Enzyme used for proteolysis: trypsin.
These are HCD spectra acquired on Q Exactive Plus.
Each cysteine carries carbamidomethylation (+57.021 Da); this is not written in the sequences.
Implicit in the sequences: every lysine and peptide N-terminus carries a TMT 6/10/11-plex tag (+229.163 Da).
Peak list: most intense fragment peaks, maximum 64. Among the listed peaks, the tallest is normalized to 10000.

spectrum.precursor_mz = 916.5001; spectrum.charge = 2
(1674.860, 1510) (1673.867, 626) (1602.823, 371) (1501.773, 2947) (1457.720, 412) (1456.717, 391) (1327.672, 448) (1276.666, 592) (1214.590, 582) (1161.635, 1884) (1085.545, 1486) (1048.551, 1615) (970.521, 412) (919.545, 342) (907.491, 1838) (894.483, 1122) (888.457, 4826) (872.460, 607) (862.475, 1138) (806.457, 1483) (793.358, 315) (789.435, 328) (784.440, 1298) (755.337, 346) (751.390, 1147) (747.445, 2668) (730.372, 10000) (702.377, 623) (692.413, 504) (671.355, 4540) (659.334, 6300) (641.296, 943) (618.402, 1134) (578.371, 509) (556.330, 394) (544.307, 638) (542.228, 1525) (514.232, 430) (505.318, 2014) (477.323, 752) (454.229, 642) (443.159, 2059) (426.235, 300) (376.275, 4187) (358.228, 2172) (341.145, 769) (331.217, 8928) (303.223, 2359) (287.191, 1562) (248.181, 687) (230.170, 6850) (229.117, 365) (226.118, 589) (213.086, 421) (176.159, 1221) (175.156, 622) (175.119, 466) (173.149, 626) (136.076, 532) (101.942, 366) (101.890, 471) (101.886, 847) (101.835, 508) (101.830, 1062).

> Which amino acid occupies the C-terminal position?
The residue is lysine (K).

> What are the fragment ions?
376.275 = y1; 505.318 = y2; 618.402 = y3; 747.445 = y4; 862.475 = y5; 1048.551 = y6; 1161.635 = y7; 1276.666 = y8; 1501.773 = y10; 751.390 = y10^2; 331.217 = b1; 556.330 = b3; 671.355 = b4; 784.440 = b5; 970.521 = b6; 1085.545 = b7; 1214.590 = b8; 1327.672 = b9; 1456.717 = b10; 303.223 = a1; 907.491 = parent-18^2; 226.118 = internal PQ; 229.117 = internal DI; 341.145 = internal PQD; 454.229 = internal PQDI; 755.337 = internal PQDIWD; 230.170 = cleaved tag; 1457.720 = b10 isotope

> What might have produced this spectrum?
{"TPQDIWDEIEK": "very strong"}

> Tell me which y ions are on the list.
y1, y2, y3, y4, y5, y6, y7, y8 and y10.

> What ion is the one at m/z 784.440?
You are looking at b5 at m/z 784.440, which corresponds to the first 5 residues (TPQDI), charge 1+.